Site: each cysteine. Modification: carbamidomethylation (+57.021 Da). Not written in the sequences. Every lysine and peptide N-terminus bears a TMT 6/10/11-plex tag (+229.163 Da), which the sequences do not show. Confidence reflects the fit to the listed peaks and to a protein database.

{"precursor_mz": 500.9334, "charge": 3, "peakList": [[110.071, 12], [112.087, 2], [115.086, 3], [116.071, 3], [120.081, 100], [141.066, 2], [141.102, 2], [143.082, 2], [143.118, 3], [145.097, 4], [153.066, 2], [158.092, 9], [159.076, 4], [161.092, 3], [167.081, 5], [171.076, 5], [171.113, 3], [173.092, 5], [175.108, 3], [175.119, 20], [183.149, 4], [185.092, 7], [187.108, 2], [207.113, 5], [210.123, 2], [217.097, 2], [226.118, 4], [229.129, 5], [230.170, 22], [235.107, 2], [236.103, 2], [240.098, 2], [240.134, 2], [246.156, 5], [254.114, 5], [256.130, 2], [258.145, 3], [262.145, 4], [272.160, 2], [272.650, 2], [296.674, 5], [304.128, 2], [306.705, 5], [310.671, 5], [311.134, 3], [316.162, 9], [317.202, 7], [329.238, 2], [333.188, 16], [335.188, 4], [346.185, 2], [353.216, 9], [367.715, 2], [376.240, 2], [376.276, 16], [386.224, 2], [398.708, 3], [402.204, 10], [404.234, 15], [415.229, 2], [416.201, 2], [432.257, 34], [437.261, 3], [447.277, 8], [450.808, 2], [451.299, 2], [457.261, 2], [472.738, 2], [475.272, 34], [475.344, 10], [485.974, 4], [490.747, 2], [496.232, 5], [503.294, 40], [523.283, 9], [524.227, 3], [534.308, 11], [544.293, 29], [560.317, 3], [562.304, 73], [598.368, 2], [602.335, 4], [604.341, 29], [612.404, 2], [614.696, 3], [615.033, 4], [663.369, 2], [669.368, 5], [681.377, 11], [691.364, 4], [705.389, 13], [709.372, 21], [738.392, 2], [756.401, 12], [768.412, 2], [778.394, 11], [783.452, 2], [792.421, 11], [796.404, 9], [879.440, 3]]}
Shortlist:
1. SSASFSTTAVSAR (prob. 99%)
Modified residues: only the fixed ones
Bonds covered: 12 of 12
Protein: Syntaxin-binding protein 1 (Stxbp1, P61765)
Organism: Rattus norvegicus
Residues the ladder does not order: none
Peak identities: 175.119 [y1 +R], 246.156 [y2 +A], 333.188 [y3 +S], 432.257 [y4 +V], 503.294 [y5 +A], 604.341 [y6 +T], 705.389 [y7 +T], 792.421 [y8 +S], 317.202 [b1 +S], 404.234 [b2 +S], 475.272 [b3 +A], 562.304 [b4 +S], 709.372 [b5 +F], 796.404 [b6 +S], 158.092 [y1-NH3], 229.129 [y2-NH3], 316.162 [y3-NH3], 415.229 [y4-NH3], 386.224 [b2-H2O], 457.261 [b3-H2O], 544.293 [b4-H2O], 691.364 [b5-H2O], 778.394 [b6-H2O], 879.440 [b7-H2O], 376.240 [a2], 447.277 [a3], 534.308 [a4], 681.377 [a5], 768.412 [a6], 141.066 [int(SA-H2O)], 143.118 [int(AV-CO)], 145.097 [int(TA-CO)], 159.076 [int(SA)], 171.113 [int(AV)], 173.092 [int(TA)], 187.108 [int(VS)], 207.113 [int(SF-CO)], 217.097 [int(SF-H2O)], 235.107 [int(SF)], 240.134 [int(AVS-H2O)], 258.145 [int(AVS)], 272.160 [int(TAV)], 112.087 [immonium R-NH3], 120.081 [immonium F], 230.170 [tag ion]

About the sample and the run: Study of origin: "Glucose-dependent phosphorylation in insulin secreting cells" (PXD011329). Source species: Rattus norvegicus. Proteins were proteolysed with trypsin. Measurements were performed with LTQ Orbitrap Elite as the instrument.